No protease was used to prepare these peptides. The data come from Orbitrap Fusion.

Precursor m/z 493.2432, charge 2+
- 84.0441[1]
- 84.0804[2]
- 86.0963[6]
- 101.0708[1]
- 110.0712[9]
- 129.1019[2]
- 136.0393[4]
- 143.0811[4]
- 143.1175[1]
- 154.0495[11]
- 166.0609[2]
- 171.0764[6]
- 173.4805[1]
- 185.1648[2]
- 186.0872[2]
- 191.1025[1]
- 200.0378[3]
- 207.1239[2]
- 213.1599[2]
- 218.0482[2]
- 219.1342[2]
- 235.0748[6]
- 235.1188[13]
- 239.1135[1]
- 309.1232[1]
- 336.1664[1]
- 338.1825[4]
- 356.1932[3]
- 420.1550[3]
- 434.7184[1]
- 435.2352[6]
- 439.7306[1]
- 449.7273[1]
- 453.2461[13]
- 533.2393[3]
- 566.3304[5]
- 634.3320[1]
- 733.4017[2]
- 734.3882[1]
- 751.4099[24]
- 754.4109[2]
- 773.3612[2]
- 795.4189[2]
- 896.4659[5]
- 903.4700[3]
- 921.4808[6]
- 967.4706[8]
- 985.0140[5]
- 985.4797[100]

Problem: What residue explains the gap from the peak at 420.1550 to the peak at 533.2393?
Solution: It works out to 113.0843, which fits leucine or isoleucine (L/I) (residue mass 113.0841).

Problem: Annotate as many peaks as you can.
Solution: y2 (219.1342), y3 (356.1932), y4 (453.2461), y5 (566.3304), y7 (751.4099), y8(2+) (449.7273), b2 (235.0748), b4 (420.1550), b5 (533.2393), y3-H2O (338.1825), y4-H2O (435.2352), y7-H2O (733.4017), y7-NH3 (734.3882), b2-CH4SO (171.0764), parent (985.4797), internal PHT (336.1664), immonium Q-NH3 (84.0441), immonium L/I (86.0963), immonium Q (101.0708), immonium H (110.0712)

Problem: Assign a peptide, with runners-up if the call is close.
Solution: SM(+15.99)GQLPHTV, 99%

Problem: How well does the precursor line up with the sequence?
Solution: A theoretical m/z of 493.2422 puts the error at +2.0 ppm.

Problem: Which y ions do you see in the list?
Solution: y2, y3, y4, y5, y7 and y8.

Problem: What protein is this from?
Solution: Transcription factor 7 (TCF7, P36402), residues 202 to 210.